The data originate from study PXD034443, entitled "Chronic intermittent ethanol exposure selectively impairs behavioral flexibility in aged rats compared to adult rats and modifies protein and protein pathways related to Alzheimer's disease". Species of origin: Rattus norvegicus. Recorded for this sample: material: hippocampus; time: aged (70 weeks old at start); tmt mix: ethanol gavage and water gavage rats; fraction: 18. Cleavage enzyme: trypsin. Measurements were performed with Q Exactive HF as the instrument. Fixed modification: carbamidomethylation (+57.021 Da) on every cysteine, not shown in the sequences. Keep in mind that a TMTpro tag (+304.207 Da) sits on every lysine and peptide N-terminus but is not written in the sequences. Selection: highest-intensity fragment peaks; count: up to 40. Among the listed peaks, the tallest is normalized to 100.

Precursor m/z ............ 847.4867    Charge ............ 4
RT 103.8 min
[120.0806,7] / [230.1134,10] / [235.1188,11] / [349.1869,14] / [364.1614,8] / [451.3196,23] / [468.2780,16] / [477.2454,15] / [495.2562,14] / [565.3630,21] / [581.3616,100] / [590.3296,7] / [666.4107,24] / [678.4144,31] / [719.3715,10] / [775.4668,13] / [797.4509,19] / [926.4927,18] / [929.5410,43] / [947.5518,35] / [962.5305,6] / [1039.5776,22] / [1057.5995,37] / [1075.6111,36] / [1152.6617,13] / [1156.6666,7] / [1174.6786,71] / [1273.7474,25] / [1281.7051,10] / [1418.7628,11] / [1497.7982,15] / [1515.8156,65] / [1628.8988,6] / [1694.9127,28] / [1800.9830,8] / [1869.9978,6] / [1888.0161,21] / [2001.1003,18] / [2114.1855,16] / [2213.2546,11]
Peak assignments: 451.3196 = y1 +K, 565.3630 = y2 +N, 666.4107 = y3 +T, 797.4509 = y4 +M, 926.4927 = y5 +E, 1039.5776 = y6 +L, 1152.6617 = y7 +I, 1281.7051 = y8 +E, 1418.7628 = y9 +H, 1515.8156 = y10 +P, 1628.8988 = y11 +L, 1800.9830 = y13 +AT, 1888.0161 = y14 +S, 2001.1003 = y15 +I, 2114.1855 = y16 +L, 1057.5995 = y16++, 2213.2546 = y17 +V, 1156.6666 = y18++ +V, 468.2780 = b1 +Y, 581.3616 = b2 +L, 678.4144 = b3 +P, 775.4668 = b4 +P, 947.5518 = b6 +AT, 1075.6111 = b7 +Q, 1174.6786 = b8 +V, 1273.7474 = b9 +V, 1497.7982 = y10-H2O, 1869.9978 = y14-H2O, 929.5410 = b6-H2O, 230.1134 = internal TQ, 235.1188 = internal PH, 364.1614 = internal PHE, 477.2454 = internal LPHE, 495.2562 = internal PPATQ, 590.3296 = internal PHEIL, 719.3715 = internal PHEILE
Ranked matches:
1) YLPPATQVVLISATLPHEILEMTNK [confident, 99%]
PTMs: only the fixed ones; Molecular formula: C143[13C]14H258N32[15N]4O43S; Monoisotopic mass: 3385.9180 Da; Matched intensity: 94%; Cleavages seen: 22 of 24; Order taken from the database: A5-T6, A13-T14